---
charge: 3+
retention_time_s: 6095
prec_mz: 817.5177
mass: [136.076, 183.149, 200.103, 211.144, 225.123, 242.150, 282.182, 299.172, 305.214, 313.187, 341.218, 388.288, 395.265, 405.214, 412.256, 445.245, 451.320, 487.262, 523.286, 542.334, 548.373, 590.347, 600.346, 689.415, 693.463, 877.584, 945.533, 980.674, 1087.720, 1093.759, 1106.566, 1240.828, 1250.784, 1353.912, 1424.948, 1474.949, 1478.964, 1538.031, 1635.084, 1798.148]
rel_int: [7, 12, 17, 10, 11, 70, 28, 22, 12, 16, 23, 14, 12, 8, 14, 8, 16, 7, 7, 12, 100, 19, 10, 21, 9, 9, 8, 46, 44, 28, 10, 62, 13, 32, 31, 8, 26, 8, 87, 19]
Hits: {"LQVAQLYPIAIFIK(tmtpro)PK(tmtpro)": "99%"}
Modified residues: a TMTpro tag on K14 and a TMTpro tag on K16
Molecular formula: C107[13C]14H198N22[15N]4O26
Precursor mass error: -0.4 ppm
Bonds covered: 13 of 15
Protein: Disks large homolog 2 (Dlg2, Q63622)
Organism: Rattus norvegicus
Residues the ladder does not order: L1-Q2, Q5-L6
Fragment ions: 136.076 -> imm. Y | 183.149 -> PI-CO internal | 200.103 -> AQ internal | 211.144 -> PI internal | 225.123 -> b2-NH3 | 242.150 -> b2 | 282.182 -> PIA internal | 299.172 -> QVA internal | 305.214 -> whole tag | 313.187 -> AQL internal | 341.218 -> b3 | 395.265 -> PIAI internal | 405.214 -> QLY internal | 412.256 -> b4 | 445.245 -> YPIA internal | 451.320 -> y1 | 523.286 -> b5-NH3 | 542.334 -> PIAIF internal | 548.373 -> y2 | 693.463 -> FIK(tmtpro) internal | 980.674 -> y3 | 1093.759 -> y4 | 1240.828 -> y5 | 1353.912 -> y6 | 1424.948 -> y7 | 1538.031 -> y8 | 1635.084 -> y9 | 1798.148 -> y10

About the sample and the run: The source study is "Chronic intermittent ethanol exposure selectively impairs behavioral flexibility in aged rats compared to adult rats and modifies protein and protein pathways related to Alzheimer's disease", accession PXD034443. Taxon: Rattus norvegicus. Sample details: material: hippocampus; time: young adult (8 weeks old at start); tmt mix: ethanol gavage and water gavage rats; fraction: 6. Proteolysis was carried out with trypsin. Acquisition instrument: Q Exactive HF.